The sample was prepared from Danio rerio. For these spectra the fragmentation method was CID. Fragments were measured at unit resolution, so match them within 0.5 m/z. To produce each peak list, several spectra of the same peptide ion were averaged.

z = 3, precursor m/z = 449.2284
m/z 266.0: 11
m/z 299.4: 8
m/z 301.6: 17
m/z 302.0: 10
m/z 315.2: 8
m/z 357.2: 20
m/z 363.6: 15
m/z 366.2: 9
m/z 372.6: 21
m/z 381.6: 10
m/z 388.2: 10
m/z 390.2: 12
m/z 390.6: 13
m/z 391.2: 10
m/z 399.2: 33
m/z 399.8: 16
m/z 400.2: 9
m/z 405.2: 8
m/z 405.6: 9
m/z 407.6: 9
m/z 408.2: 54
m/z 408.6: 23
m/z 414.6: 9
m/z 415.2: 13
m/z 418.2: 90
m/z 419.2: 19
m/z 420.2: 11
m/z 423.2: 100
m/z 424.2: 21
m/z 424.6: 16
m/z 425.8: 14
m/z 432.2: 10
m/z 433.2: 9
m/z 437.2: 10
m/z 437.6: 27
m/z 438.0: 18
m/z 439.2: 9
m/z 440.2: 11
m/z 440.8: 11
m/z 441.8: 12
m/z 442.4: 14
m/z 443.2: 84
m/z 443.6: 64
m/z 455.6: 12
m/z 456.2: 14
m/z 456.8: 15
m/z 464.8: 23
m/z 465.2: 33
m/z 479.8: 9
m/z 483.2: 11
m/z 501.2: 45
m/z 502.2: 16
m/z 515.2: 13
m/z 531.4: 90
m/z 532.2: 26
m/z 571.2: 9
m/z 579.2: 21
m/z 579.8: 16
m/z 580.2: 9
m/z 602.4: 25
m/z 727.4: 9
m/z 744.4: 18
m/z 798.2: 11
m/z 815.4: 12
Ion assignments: 418.2 -> y3 | 531.4 -> y4 | 602.4 -> y5 | 366.2 -> y6++ | 423.2 -> y7++ | 479.8 -> y8++ | 388.2 -> b4 | 501.2 -> b5 | 744.4 -> b7 | 815.4 -> b8 | 408.2 -> b8++ | 465.2 -> b9++ | 399.2 -> b8-H2O++ | 443.2 -> precursor-H2O+++ | 419.2 -> y3 iso1 | 502.2 -> b5 iso1
Putative peptide: STQALNEALNER [0.99]
Mods: none | Chemical formula: C54H92N18O22 | Monoisotopic mass: 1344.6634 Da | Share of listed intensity explained: 48% | Bonds covered: 6 of 11 | Stretches of unproven order: S1-A4, N10-R12